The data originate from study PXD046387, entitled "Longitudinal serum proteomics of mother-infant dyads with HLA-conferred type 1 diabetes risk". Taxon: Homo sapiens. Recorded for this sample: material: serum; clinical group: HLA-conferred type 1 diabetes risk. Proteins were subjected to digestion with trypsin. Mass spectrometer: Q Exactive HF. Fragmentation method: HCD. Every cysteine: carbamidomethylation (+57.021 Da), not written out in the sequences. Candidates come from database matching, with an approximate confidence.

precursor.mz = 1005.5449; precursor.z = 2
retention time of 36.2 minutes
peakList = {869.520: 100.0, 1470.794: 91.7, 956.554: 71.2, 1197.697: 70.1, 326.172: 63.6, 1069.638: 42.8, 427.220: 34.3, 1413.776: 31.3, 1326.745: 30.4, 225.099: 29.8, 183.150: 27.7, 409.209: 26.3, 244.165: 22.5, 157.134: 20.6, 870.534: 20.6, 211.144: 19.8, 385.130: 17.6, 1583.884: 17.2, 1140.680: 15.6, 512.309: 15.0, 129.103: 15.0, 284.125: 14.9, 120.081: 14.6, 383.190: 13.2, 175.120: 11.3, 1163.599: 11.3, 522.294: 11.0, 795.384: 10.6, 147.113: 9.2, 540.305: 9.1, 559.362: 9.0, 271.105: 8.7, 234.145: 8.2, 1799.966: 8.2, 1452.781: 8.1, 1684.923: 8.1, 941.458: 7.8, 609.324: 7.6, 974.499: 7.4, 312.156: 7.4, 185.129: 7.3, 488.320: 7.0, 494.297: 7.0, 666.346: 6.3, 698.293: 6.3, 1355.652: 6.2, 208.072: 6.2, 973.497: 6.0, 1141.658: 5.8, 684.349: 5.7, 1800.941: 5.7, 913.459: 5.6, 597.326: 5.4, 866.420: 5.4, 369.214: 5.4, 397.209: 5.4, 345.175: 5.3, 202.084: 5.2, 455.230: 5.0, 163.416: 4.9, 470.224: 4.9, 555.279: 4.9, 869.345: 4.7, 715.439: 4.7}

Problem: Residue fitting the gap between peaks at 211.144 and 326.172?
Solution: The observed gap, 115.028, agrees with the residue mass of aspartate (D), 115.027.

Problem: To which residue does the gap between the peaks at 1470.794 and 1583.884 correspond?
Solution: The distance between the peaks is 113.090, which fits the residue mass of leucine or isoleucine (L/I), 113.084.

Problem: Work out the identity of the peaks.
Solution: 175.120 = y(1) | 488.320 = y(4) | 559.362 = y(5) | 715.439 = y(7) | 869.520 = y(9) | 956.554 = y(10) | 1069.638 = y(11) | 1140.680 = y(12) | 1197.697 = y(13) | 1326.745 = y(14) | 1413.776 = y(15) | 1470.794 = y(16) | 1583.884 = y(17) | 1684.923 = y(18) | 1799.966 = y(19) | 211.144 = b(2) | 326.172 = b(3) | 427.220 = b(4) | 540.305 = b(5) | 597.326 = b(6) | 684.349 = b(7) | 941.458 = b(10) | 1452.781 = y(16)-18 | 409.209 = b(4)-18 | 522.294 = b(5)-18 | 666.346 = b(7)-18 | 795.384 = b(8)-18 | 183.150 = a(2) | 512.309 = a(5) | 913.459 = a(10) | 157.134 = internal-AL-28 | 185.129 = internal-AL | 369.214 = internal-ALSP

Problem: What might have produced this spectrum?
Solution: PLDTLGSEGALSPGGVASLLR [almost certain, 99%]

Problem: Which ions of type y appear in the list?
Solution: y1, y4, y5, y7, y9, y10, y11, y12, y13, y14, y15, y16, y17, y18 and y19.

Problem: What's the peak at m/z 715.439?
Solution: mz=715.439; ion=y(7); description=the last 7 residues (GVASLLR), charge 1+